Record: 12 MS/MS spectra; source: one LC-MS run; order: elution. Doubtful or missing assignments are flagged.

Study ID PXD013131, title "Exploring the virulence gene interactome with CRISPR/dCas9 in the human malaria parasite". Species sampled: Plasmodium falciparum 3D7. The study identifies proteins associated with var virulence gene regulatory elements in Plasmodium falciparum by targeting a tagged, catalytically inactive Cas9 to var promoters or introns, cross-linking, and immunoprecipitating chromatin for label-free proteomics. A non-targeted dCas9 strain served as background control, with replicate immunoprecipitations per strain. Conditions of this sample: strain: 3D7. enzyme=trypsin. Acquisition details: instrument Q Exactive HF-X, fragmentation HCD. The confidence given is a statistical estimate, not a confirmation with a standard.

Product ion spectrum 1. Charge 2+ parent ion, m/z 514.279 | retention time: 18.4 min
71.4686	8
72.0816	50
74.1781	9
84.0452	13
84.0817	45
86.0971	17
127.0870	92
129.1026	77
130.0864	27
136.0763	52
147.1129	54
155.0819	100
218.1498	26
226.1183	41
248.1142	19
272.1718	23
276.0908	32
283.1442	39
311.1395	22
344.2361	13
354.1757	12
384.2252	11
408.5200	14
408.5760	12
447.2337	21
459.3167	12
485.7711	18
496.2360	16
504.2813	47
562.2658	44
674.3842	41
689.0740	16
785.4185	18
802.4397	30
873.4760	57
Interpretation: GPAQK(ac)SQAAK (confidence 0.90)
Peak labels:
84.0452 → immonium Q-NH3
84.0817 → immonium K-NH3
127.0870 → a2
129.1026 → y1-H2O
130.0864 → y1-NH3
147.1129 → y1
155.0819 → b2
218.1498 → y2
226.1183 → b3
354.1757 → b4
485.7711 → y9++
504.2813 → y5
674.3842 → y6
785.4185 → y7-NH3
802.4397 → y7
873.4760 → y8

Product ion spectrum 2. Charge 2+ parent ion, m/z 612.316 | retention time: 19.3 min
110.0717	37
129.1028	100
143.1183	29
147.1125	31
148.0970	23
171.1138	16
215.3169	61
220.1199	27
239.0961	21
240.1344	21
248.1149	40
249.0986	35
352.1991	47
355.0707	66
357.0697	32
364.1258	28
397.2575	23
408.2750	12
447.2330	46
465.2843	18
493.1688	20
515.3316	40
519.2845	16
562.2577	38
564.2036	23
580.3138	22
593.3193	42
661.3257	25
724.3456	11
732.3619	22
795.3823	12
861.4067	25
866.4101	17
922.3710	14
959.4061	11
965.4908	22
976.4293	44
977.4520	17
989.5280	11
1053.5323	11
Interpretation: KEVAAYNYHK picked at isotope +1 (confidence 0.99)
Peak labels:
110.0717 → immonium H
129.1028 → y1-H2O
147.1125 → y1
240.1344 → b2-H2O
447.2330 → y3
724.3456 → y5
795.3823 → y6
866.4101 → y7
965.4908 → y8

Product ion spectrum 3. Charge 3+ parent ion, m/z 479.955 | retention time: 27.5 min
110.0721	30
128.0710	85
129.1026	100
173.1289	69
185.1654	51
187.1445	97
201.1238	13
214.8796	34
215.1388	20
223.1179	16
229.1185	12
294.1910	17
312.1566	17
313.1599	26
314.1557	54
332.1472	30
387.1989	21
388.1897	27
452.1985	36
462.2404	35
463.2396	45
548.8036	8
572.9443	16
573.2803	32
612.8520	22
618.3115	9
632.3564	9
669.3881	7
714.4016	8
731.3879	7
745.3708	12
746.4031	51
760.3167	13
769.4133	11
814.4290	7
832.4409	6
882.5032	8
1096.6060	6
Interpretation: VIKDVLHEKVEK picked at isotope +1 (confidence 0.90)
Peak labels:
110.0721 → immonium H
129.1026 → y1-H2O
185.1654 → a2
548.8036 → y9++
612.8520 → y10++
632.3564 → y5
669.3881 → y11++
769.4133 → y6
882.5032 → y7
1096.6060 → y9

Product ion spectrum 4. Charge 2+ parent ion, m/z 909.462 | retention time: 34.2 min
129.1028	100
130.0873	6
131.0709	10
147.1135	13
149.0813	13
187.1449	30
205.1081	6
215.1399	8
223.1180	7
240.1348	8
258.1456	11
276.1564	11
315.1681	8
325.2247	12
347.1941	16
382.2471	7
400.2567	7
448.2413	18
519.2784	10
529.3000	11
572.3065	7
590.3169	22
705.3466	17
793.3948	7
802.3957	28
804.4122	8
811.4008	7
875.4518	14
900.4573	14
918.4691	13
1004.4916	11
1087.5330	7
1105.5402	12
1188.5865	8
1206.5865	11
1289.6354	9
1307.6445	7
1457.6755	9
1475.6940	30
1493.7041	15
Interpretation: TLKGET(-h2o)TTEAVDAATAEK (confidence 0.60) / TLKGETT(-h2o)TEAVDAATAEK (confidence 0.15) / TLKGETTT(-h2o)EAVDAATAEK (confidence 0.05)
Peak labels for the first candidate:
129.1028 → y1-H2O
130.0873 → y1-NH3
147.1135 → y1
187.1449 → a2
215.1399 → b2
258.1456 → y2-H2O
276.1564 → y2
315.1681 → KGE internal
325.2247 → b3-H2O
347.1941 → y3
382.2471 → b4-H2O
400.2567 → b4
448.2413 → y4
519.2784 → y5
529.3000 → b5
572.3065 → y6-H2O
590.3169 → y6
705.3466 → y7
793.3948 → y16-H2O++
802.3957 → y16++
804.4122 → y8
875.4518 → y9
900.4573 → p-H2O++
1004.4916 → y10
1087.5330 → y11-H2O
1105.5402 → y11
1188.5865 → y12-H2O
1206.5865 → y12
1289.6354 → y13
1457.6755 → y15-H2O
1475.6940 → y15

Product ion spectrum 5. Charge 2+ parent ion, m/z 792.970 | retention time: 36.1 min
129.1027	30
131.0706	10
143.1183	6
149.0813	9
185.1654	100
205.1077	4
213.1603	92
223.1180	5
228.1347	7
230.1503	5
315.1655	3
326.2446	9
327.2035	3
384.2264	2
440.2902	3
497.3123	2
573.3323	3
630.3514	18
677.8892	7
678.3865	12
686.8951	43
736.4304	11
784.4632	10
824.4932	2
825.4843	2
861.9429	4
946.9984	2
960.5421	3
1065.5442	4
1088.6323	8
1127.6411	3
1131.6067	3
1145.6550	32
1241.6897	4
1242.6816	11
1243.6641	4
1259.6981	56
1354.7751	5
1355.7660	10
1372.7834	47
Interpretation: LVINGKTLKGETTT(-h2o)K (confidence 0.40) / LVINGKTLKGET(-h2o)TTK (confidence 0.10) / LVINGKTLKGETT(-h2o)TK (confidence 0.10) / LVINGKT(-h2o)LKGETTTK (confidence 0.10)
Peak labels for the first candidate:
129.1027 → y1-H2O
185.1654 → a2
213.1603 → b2
228.1347 → IN internal
230.1503 → y2
315.1655 → KGE internal
326.2446 → b3
327.2035 → VIN internal
384.2264 → VING internal
440.2902 → b4
497.3123 → b5
573.3323 → y11++
630.3514 → y12++
677.8892 → y13-H2O++
686.8951 → y13++
736.4304 → y14++
784.4632 → p-NH3++
960.5421 → y9
1088.6323 → y10
1127.6411 → y11-H2O
1145.6550 → y11
1241.6897 → y12-H2O
1242.6816 → y12-NH3
1259.6981 → y12
1354.7751 → y13-H2O
1372.7834 → y13

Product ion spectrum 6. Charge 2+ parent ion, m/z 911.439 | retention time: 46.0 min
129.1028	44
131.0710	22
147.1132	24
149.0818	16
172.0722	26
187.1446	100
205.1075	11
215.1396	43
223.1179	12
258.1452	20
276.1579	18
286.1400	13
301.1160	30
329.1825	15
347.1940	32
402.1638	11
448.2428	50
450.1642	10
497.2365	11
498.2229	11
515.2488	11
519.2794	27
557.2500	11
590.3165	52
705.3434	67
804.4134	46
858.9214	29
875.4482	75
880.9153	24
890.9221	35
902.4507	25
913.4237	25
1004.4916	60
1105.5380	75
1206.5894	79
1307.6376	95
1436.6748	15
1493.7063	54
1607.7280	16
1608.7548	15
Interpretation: TLNGETTTEAVDAATAEK (confidence 0.75)
Peak labels:
129.1028 → y1-H2O
147.1132 → y1
172.0722 → NG internal
187.1446 → a2
215.1396 → b2
258.1452 → y2-H2O
276.1579 → y2
286.1400 → AVD internal
301.1160 → NGE internal
329.1825 → b3
347.1940 → y3
402.1638 → NGET internal
448.2428 → y4
497.2365 → b5-H2O
498.2229 → b5-NH3
515.2488 → b5
519.2794 → y5
590.3165 → y6
705.3434 → y7
804.4134 → y8
875.4482 → y9
1004.4916 → y10
1105.5380 → y11
1206.5894 → y12
1307.6376 → y13
1436.6748 → y14
1493.7063 → y15

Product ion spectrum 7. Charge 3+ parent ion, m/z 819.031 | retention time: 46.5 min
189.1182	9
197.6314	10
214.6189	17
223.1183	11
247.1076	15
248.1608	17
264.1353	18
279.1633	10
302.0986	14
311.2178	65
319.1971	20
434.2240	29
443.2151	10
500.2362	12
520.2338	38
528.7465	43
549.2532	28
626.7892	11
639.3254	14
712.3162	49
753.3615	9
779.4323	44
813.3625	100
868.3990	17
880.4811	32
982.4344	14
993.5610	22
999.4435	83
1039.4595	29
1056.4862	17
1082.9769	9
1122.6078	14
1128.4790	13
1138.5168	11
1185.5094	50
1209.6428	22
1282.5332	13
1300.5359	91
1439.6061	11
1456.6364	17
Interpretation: no reliable match

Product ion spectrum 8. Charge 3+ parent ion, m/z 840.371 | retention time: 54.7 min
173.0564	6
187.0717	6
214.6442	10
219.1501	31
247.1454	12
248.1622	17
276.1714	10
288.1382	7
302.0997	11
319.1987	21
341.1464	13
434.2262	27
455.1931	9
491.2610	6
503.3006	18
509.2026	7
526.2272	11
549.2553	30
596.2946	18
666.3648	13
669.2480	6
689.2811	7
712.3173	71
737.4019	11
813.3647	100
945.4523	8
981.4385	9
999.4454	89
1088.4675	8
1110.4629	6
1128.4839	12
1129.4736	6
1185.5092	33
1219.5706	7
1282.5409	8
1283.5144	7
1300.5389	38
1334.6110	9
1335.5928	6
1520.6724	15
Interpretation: VFKQYAN(-nh3)DNGVDGEWTYDDATK (confidence 0.35) / VFKQYANDN(-nh3)GVDGEWTYDDATK (confidence 0.35)
Peak labels for the first candidate:
173.0564 → DG internal
187.0717 → GE internal
219.1501 → a2
247.1454 → b2
248.1622 → y2
276.1714 → FK internal
288.1382 → WT internal
302.0997 → DGE internal
319.1987 → y3
434.2262 → y4
491.2610 → KQYA internal
503.3006 → b4
549.2553 → y5
666.3648 → b5
712.3173 → y6
737.4019 → b6
813.3647 → y7
981.4385 → y8-H2O
999.4454 → y8
1128.4839 → y9
1185.5092 → y10
1219.5706 → b11
1283.5144 → y11-NH3
1300.5389 → y11
1334.6110 → b12
1520.6724 → b14

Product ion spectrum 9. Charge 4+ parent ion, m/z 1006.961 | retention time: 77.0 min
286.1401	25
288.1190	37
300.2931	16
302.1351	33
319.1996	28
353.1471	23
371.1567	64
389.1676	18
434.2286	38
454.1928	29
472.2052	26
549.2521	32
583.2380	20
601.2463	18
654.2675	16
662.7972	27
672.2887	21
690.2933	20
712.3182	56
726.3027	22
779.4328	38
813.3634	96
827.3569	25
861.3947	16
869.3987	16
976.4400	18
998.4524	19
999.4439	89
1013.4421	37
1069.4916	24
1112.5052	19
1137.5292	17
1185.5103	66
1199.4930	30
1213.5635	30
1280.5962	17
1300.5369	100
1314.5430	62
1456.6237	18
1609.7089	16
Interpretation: not identified

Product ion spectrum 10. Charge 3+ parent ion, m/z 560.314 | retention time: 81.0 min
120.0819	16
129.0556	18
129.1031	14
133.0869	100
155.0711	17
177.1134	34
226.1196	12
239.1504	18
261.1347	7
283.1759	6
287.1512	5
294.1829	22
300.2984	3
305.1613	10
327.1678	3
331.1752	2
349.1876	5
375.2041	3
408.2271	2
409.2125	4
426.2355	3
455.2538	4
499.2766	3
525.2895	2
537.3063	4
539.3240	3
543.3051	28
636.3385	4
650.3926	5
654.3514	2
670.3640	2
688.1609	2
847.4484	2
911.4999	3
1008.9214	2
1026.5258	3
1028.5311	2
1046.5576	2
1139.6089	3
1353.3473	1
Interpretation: IPQTVIDNFLKDFK picked at isotope +1 (confidence 0.99)
Peak labels:
120.0819 → immonium F
129.1031 → y1-H2O
294.1829 → y2
409.2125 → y3
537.3063 → y4
539.3240 → b5
650.3926 → y5
670.3640 → y11++
911.4999 → y7
1026.5258 → y8
1028.5311 → b9
1139.6089 → y9

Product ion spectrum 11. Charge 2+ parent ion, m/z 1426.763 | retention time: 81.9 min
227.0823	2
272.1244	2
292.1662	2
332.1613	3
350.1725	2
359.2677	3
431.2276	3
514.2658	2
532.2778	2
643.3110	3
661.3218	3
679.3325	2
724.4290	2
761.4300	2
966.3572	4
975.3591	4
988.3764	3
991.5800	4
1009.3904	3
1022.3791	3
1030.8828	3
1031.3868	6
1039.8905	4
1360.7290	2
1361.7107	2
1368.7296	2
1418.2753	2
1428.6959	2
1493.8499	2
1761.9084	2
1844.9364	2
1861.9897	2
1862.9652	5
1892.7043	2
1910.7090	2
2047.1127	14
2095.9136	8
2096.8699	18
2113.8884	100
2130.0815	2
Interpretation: TFTVTEKPEVIDASELTPAVTTYKLV (confidence 0.60)
Peak labels:
332.1613 → b3-H2O
350.1725 → b3
359.2677 → y3
431.2276 → b4-H2O
532.2778 → b5-H2O
661.3218 → b6-H2O
679.3325 → b6
724.4290 → y6
991.5800 → y9
1418.2753 → p-NH3++
1844.9364 → b17-NH3

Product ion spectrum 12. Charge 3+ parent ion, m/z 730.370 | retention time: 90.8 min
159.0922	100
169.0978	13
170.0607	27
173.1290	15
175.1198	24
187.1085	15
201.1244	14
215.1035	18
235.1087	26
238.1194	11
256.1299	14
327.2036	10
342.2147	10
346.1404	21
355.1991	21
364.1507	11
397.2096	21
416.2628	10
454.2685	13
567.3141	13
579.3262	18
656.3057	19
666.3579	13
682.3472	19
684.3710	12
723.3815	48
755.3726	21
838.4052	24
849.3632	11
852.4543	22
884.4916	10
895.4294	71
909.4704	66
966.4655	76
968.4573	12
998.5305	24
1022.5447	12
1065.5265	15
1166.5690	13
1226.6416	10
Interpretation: YNEQSQVIGFLGGIDGLYSK picked at isotope +1 (confidence 0.90)
Peak labels:
397.2096 → y3
567.3141 → y5
682.3472 → y6
849.3632 → b7
852.4543 → y8
909.4704 → y9
1022.5447 → y10
1166.5690 → b10
1226.6416 → y12